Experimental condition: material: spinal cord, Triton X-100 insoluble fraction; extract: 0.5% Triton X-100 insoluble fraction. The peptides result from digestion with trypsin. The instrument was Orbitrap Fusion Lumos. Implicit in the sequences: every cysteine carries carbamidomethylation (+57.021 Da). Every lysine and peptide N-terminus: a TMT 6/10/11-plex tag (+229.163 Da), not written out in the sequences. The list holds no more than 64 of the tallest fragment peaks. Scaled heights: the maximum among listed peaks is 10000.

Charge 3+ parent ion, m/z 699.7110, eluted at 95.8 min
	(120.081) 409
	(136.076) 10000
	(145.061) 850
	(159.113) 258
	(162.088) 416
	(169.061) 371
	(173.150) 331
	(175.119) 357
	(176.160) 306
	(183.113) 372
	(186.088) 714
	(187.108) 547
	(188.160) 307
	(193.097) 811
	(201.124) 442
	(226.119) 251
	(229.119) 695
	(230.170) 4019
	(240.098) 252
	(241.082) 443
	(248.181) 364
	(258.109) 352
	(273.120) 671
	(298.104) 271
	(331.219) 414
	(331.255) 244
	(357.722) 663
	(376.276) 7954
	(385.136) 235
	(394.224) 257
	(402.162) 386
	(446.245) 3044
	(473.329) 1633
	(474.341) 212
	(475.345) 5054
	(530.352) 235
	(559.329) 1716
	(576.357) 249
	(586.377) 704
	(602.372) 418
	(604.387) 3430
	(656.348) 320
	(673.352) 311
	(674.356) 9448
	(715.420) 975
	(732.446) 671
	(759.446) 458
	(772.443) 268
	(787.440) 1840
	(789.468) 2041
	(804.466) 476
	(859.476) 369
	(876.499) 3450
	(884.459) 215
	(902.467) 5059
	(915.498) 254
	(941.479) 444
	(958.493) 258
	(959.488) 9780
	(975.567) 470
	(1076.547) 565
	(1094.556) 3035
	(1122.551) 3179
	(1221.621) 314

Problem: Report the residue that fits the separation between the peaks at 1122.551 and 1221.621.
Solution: Delta = 99.070; match: valine (V) (residue mass 99.068).

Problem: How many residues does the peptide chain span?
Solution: Number of residues: 15.

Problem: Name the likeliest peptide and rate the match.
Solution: TDLDLDGYVSGQEVK
How sure: 99%

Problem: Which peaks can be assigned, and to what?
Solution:
mz,ion
136.076,Imm-Y
145.061,int. SG
159.113,int. VS-CO
186.088,int. GQ
187.108,int. VS
201.124,int. DL-CO
229.119,int. DL
230.170,whole tag
240.098,int. QE-H2O
258.109,int. QE
273.120,int. SGQ
331.219,b1
357.722,y4-H2O^2
376.276,y1
402.162,int. SGQE
446.245,b2
475.345,y2
559.329,b3
586.377,y3-H2O
604.387,y3
656.348,b4-H2O
674.356,b4
715.420,y4-NH3
732.446,y4
759.446,a5
772.443,y5-NH3
787.440,b5
789.468,y5
859.476,y6-NH3
876.499,y6
884.459,b6-H2O
902.467,b6
941.479,b7-H2O
959.488,b7
975.567,y7
1094.556,a8
1122.551,b8
1221.621,b9

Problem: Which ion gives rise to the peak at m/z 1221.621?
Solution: The annotation at m/z 1221.621 is b9, which stands for the first 9 residues (TDLDLDGYV), charge 1+.

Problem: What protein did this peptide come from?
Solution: Epidermal growth factor receptor substrate 15-like 1 (Eps15l1, Q60902), residues 284 to 298.

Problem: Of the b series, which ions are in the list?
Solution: b1, b2, b3, b4, b5, b6, b7, b8 and b9.

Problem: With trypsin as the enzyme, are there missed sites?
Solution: Zero missed sites.